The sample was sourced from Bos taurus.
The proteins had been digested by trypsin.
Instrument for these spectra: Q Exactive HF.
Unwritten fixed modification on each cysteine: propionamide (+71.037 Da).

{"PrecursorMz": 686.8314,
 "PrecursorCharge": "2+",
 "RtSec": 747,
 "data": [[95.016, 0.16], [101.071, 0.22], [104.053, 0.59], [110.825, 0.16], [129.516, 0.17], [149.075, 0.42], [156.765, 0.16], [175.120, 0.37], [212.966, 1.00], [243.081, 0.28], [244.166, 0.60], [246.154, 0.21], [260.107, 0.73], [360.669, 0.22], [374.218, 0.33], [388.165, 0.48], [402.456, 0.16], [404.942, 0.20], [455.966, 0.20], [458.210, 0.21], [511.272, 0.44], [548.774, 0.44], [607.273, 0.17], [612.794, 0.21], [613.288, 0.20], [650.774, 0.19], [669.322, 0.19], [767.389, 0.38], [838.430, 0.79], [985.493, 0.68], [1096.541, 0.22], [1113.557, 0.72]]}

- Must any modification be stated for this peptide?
  No, none to report.

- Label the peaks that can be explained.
  101.071 immonium Q; 104.053 immonium M; 175.120 y1; 243.081 b2-NH3; 246.154 y2; 260.107 b2; 374.218 y3; 388.165 b3; 511.272 y4; 548.774 y9-NH3++; 612.794 y10-NH3++; 767.389 y6; 838.430 y7; 985.493 y8; 1096.541 y9-NH3; 1113.557 y9

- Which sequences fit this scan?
  1. MQQFAQQHQAR [99%]

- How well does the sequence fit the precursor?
  Theoretical m/z = 686.8306, thus error = +1.2 ppm.

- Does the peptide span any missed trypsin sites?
  The peptide contains none.

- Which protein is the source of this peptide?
  NADH dehydrogenase [ubiquinone] flavoprotein 1, mitochondrial (NDUFV1, P25708), residues 450 to 460.

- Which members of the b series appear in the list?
  b2 and b3.